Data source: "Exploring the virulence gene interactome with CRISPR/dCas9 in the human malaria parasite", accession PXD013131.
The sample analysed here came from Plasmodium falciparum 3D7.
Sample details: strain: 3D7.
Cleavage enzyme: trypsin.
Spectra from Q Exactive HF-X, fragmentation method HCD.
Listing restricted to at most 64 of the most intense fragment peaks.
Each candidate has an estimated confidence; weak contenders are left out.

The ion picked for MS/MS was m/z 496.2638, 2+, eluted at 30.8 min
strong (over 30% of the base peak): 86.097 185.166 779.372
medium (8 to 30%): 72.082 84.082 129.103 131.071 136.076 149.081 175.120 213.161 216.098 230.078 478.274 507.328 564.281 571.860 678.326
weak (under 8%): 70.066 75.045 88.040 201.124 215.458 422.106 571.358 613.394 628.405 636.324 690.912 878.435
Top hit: IVTNPYER
Assignment confidence: 99%
Mods: none
Molecular formula: C44H70N12O14
Calculated mass: 990.5134 Da
Precursor error: -0.4 ppm
Cleavages seen: 5 of 7
Protein: Polyadenylate-binding protein 2, putative (PF3D7_0923900, Q8I2R8)
Protein positions: 194-201
Measured neutral mass: 990.513 Da
Residues the ladder does not order: P5-E7
Peak annotations:
L/I immonium: 86.10
a2: 185.17
y6: 779.37
y4: 564.28
b2: 213.16
V immonium: 72.08
y1: 175.12
Y immonium: 136.08
y5: 678.33
internal TN: 216.10
P immonium: 70.07
internal VT: 201.12
y7: 878.44